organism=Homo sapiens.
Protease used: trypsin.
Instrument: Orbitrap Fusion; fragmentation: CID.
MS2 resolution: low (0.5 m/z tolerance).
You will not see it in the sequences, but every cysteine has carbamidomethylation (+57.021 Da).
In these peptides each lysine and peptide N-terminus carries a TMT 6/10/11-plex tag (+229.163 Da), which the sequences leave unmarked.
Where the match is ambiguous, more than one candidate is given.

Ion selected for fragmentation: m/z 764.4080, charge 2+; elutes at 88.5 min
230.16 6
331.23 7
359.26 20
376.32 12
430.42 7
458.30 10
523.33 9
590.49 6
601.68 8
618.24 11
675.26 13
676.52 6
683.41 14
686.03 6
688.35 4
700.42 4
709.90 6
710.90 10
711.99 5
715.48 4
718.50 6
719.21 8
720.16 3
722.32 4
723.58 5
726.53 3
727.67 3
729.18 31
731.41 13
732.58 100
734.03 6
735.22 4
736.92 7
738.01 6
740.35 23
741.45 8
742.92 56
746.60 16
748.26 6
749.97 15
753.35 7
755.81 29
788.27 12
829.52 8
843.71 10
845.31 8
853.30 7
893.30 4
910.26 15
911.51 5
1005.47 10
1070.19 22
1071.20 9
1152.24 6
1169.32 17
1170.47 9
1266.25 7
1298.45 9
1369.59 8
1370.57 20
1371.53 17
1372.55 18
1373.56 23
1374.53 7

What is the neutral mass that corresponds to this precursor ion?
Subtract 1.00728 from the m/z and multiply the result by 2: 1526.801 Da.

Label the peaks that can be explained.
ion	m/z
y1 +K	376.32
y2 +F	523.33
y3 +C	683.41
y4 +G	740.35
y5 +L	853.30
y6 +G	910.26
y8 +VC	1169.32
b2 +EV	458.30
b3 +C	618.24
b4 +G	675.26
b5 +L	788.27
b6 +G	845.31
b7 +C	1005.47
y4-H2O	722.32
y6-NH3	893.30
a1	331.23
a2	430.42
b1 or y1-NH3	359.26
y4 isotope	741.45
y8 isotope	1170.47

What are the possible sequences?
EVCGLGCFK, probability 99%

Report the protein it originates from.
Uncharacterized protein KIAA0930 (KIAA0930, Q6ICG6), residues 17 to 25.

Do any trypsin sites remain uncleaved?
No missed cleavages.

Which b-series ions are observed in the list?
b2, b3, b4, b5, b6 and b7.

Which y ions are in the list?
y1, y2, y3, y4, y5, y6 and y8.